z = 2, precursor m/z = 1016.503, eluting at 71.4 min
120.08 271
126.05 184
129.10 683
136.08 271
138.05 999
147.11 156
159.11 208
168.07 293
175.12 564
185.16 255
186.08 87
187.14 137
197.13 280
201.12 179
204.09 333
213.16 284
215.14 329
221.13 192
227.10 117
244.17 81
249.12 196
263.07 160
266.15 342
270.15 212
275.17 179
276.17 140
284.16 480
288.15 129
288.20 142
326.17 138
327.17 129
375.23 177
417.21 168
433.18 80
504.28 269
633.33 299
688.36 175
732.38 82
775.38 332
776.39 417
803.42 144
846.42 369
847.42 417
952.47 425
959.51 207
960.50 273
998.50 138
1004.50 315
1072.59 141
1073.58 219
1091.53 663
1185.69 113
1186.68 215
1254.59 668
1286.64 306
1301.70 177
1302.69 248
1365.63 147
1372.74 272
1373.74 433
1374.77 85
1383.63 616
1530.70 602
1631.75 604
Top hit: LTSVTFEYSSNAVEEVTR
Match confidence: strong
PTMs: none; Formula: C88H138N22O33; Monoisotopic mass: 2030.9797 Da; Matched intensity: 40%; Specificity: one end was not made by the enzyme
Peak annotations:
175.12 → y1
276.17 → y2
375.23 → y3
504.28 → y4
732.38 → y6
803.42 → y7
1004.50 → y9
1091.53 → y10
1254.59 → y11
1383.63 → y12
1530.70 → y13
1631.75 → y14
215.14 → b2
1365.63 → y12-H2O
197.13 → b2-H2O
284.16 → b3-H2O
187.14 → a2
270.15 → int. TSV-H2O
288.15 → int. TSV
120.08 → Imm-F
136.08 → Imm-Y

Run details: Proteins were proteolysed with trypsin. The mass spectrometer used for acquisition was Q Exactive.